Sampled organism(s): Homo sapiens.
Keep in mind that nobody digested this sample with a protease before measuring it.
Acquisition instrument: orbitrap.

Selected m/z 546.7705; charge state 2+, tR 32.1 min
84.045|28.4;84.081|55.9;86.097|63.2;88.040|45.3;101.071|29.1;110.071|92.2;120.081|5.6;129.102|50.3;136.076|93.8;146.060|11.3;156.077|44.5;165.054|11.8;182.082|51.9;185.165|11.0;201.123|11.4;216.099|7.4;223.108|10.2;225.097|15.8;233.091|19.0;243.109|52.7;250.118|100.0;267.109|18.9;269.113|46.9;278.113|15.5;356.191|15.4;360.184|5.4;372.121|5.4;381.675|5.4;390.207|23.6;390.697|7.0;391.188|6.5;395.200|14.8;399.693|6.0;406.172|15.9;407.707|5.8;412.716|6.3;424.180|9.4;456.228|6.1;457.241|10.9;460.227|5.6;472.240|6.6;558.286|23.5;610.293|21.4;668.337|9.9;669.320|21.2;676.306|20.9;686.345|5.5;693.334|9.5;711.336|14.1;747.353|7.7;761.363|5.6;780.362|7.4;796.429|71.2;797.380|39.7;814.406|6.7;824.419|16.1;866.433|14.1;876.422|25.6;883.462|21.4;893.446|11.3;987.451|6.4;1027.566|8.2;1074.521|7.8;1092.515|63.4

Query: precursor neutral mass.
By the relation M = (m/z − 1.00728) × 2, M is 1091.526 Da.

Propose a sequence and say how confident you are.
HEKTSQLSY
Confidence: good, 95%
Next best: none

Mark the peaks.
136.076	immonium Y
110.071	immonium H
796.429	a(7)
86.097	immonium L/I
84.081	immonium K-NH3
182.082	y(1)
269.113	y(2)
101.071	immonium Q
84.045	immonium E-H2O
267.109	b(2)
824.419	b(7)
395.200	b(3)
711.336	b(6)
893.446	b(8)-H2O
693.334	b(6)-H2O
412.716	b(7)²⁺
456.228	b(8)²⁺

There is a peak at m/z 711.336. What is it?
The ion b(6) gives the peak at m/z 711.336; it corresponds to the first 6 residues (HEKTSQ), charge 1+.

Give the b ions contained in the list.
b2, b3, b6, b7 and b8.